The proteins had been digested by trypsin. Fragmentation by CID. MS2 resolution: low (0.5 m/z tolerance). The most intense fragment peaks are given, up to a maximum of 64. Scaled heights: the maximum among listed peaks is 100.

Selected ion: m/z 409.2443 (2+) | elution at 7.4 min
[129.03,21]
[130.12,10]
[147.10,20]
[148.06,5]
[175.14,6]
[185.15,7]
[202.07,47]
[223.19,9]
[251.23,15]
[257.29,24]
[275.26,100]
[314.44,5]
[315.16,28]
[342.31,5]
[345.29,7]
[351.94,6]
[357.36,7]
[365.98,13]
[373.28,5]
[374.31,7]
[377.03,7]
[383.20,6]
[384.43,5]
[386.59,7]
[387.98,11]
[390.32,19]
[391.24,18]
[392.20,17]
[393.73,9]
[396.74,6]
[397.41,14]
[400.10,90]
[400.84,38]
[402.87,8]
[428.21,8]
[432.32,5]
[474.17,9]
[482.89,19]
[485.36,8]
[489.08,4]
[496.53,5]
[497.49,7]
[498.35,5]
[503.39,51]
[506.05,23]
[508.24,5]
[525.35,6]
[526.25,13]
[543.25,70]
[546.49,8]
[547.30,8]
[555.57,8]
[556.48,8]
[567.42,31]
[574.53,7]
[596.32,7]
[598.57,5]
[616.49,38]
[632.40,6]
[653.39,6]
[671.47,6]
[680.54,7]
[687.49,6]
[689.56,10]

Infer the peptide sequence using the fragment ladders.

The 2+ precursor ion, m/z 409.2443, has neutral mass 816.474 Da.

The y ions, taken from the C-terminus, build up from water plus a proton (19.018):
y1 147.10: +128.08 = K/Q
y2 275.26: +128.16 = K/Q
y3 390.32: +115.06 = D
y4 503.39: +113.07 = L/I
y5 616.49: +113.10 = L/I
Gap from the last y ion to MH+: 200.99 = tentatively N + S, order unknown

b series from the N-terminal end, starting value H+ (1.007):
b2 202.07: +201.06 = tentatively N + S, order unknown
b3 315.16: +113.09 = L/I
b4 428.21: +113.05 = L/I
b5 543.25: +115.04 = D
b6 671.47: +128.22 = K/Q
Mass difference, last b ion to MH+ minus H2O: 128.00 = K/Q

Combined: [201.06 Da]LLD(K/Q)(K/Q). These steps give only the mass of each gap. L = Leu or Ile.

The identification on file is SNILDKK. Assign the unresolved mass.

SN accounts for the 201.06 gap (calc. 201.075).
The peptide's calculated mass is 816.471 Da.

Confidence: near certain
Assignments:
147.10: y1
185.15: b2-NH3
202.07: b2
257.29: y2-H2O
275.26: y2
315.16: b3
365.98: y6 2+
373.28: y3-NH3
390.32: y3
400.10: precursor-H2O 2+
428.21: b4
485.36: y4-H2O
503.39: y4
525.35: b5-H2O
526.25: b5-NH3
543.25: b5
616.49: y5
653.39: b6-H2O
671.47: b6